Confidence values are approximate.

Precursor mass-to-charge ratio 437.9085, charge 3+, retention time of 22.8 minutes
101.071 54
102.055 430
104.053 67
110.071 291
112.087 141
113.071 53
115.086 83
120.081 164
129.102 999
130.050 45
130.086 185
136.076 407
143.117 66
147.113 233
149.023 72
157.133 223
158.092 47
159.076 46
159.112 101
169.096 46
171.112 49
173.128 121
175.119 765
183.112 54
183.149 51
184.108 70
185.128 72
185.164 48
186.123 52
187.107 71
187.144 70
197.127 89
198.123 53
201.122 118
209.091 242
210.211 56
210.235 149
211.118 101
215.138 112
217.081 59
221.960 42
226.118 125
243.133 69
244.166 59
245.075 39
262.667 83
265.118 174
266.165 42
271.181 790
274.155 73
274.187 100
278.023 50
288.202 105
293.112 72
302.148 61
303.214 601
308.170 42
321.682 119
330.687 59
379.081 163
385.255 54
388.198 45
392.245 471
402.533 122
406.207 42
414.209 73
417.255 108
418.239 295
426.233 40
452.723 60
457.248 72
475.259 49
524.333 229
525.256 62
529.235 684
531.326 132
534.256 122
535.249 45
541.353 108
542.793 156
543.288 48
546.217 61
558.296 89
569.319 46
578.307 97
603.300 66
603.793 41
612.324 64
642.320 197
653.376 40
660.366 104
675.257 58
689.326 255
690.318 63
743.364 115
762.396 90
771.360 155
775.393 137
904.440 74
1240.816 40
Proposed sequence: ARGEDIEPLRR
ID confidence: 0.99
Mods: none; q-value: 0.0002; Neutral mass: 1310.704 Da
Peak identities: 175.119 [y1]; 541.353 [y4]; 271.181 [y4^2+]; 392.245 [y6^2+]; 542.793 [y9^2+]; 414.209 [b4]; 529.235 [b5]; 265.118 [b5^2+]; 642.320 [b6]; 771.360 [b7]; 158.092 [y1-NH3]; 524.333 [y4-NH3]; 262.667 [y4-NH3^2+]; 653.376 [y5-NH3]; 612.324 [y10-NH3^2+]; 211.118 [b2-NH3]; 743.364 [a7]; 102.055 [imm(E)]; 112.087 [imm(R-NH3)]

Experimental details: Digestion protease: trypsin. Mass spectrometer used: Q Exactive HF.